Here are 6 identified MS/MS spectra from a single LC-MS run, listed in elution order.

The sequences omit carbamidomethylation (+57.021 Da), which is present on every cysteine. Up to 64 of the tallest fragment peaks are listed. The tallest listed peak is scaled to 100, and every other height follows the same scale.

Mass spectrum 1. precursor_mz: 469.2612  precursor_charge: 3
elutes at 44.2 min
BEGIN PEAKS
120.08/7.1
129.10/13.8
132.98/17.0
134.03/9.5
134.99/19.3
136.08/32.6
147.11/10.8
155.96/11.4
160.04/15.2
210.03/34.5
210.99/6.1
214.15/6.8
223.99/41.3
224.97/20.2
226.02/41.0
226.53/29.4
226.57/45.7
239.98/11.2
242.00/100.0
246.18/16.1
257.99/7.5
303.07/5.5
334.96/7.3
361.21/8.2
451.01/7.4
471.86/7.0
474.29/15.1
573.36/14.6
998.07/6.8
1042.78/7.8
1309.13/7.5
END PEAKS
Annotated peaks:
ion	m/z
y1	147.11
y2	246.18
y3	361.21
y4	474.29
y5	573.36
y1-H2O	129.10
immonium Y	136.08
Candidates:
1. KLAGGADGYVLDVK: very likely, 90%
Theoretical neutral mass: 1404.7613 Da
Protein: Pyrimidine-nucleoside phosphorylase (SAMN02745226_00145, A0A1M7RU53)
Location: 188-201

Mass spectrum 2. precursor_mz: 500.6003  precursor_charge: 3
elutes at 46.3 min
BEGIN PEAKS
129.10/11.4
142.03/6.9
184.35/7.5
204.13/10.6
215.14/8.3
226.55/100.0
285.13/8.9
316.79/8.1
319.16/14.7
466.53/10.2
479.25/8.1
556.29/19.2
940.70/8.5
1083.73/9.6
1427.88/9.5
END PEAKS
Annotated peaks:
ion	m/z
y2	204.13
y3	319.16
b2	285.13
b5	556.29
y1-H2O	129.10
Candidates:
1. HFTAVVQEGVLDGK: very likely, 90%
Theoretical neutral mass: 1498.7780 Da
Protein: Malonyl CoA-acyl carrier protein transacylase (SAMN02745226_00609, A0A1M7S711)
Location: 286-299

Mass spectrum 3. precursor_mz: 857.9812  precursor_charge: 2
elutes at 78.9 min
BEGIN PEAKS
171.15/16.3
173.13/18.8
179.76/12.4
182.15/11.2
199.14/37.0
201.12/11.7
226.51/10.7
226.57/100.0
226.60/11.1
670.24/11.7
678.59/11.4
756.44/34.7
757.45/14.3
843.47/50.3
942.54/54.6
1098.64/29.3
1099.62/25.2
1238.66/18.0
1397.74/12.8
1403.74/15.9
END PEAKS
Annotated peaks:
ion	m/z
y7	756.44
y8	843.47
y9	942.54
y11	1098.64
y14	1403.74
b2	199.14
a2	171.15
int SI-CO	173.13
int SI	201.12
Candidates:
1. VVITGM(+15.99)GVVSPLGNSIR: very likely, 90%
Theoretical neutral mass: 1713.9447 Da
Protein: 3-oxoacyl-[acyl-carrier-protein] synthase 2 (SAMN02745226_00606, A0A1M7S6Z7)
Location: 4-20

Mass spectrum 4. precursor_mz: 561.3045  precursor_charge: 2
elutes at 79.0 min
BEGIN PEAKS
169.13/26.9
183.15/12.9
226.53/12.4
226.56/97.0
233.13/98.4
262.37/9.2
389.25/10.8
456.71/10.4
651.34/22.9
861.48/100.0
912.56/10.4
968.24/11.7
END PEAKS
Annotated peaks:
ion	m/z
y3	389.25
y5	651.34
y7	861.48
a2	233.13
Candidates:
1. M(+15.99)IPLFDLTR: very likely, 90%
Theoretical neutral mass: 1120.5951 Da
Protein: dTDP-4-amino-4,6-dideoxygalactose transaminase (SAMN02745226_01755, A0A1M7T9U2)
Location: 1-9

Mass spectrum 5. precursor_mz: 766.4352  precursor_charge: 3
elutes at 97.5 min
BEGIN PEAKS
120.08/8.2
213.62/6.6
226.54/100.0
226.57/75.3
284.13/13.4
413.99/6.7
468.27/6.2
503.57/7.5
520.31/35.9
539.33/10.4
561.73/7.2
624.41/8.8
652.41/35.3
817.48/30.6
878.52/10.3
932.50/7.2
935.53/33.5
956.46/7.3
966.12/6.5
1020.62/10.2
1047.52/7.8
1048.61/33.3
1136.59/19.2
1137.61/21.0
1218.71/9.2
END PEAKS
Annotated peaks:
ion	m/z
y4	520.31
y7	817.48
y8	932.50
y10	1136.59
b5	539.33
b6	652.41
b8	878.52
b9	935.53
b9++	468.27
b10	1048.61
b12	1218.71
a6	624.41
a10	1020.62
int PEG	284.13
immonium F	120.08
y10 iso1	1137.61
Candidates:
1. RIPTALPEGLLGFDPSLPLYK: near certain, 99%
Theoretical neutral mass: 2296.2831 Da
Protein: Peptide/nickel transport system substrate-binding protein (SAMN02745226_00706, A0A1M7SBG3)
Location: 398-418

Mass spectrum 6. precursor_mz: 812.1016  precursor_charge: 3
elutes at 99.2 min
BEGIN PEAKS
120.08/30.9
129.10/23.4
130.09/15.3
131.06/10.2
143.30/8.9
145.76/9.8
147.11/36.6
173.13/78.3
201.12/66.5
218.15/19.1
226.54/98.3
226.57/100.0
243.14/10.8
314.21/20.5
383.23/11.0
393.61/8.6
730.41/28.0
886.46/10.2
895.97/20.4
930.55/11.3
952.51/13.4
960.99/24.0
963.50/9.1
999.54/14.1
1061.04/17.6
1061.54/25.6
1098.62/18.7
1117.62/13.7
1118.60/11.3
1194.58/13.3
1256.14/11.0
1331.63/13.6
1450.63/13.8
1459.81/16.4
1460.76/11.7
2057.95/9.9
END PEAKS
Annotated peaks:
ion	m/z
y1	147.11
y2	218.15
y12	1459.81
y12++	730.41
y16++	960.99
y18++	1061.04
b2	201.12
b3	314.21
y1-H2O	129.10
y1-NH3	130.09
y15-H2O++	886.46
b4-H2O	383.23
a2	173.13
int EI	243.14
y18++ iso1	1061.54
Candidates:
1. SILSLMDNTPEEIRYLLDIAK: very likely, 90%
Theoretical neutral mass: 2433.2825 Da
Protein: Ornithine carbamoyltransferase (SAMN02745226_01553, A0A1M7T590)
Location: 9-29

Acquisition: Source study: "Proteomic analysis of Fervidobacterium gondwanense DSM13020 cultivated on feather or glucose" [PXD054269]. Organism of origin: Fervidobacterium gondwanense DSM 13020. The sample: strain: DSM 13020; genome: CP126501. Proteolytic enzyme: trypsin. Instrument of acquisition: Orbitrap Exploris 480.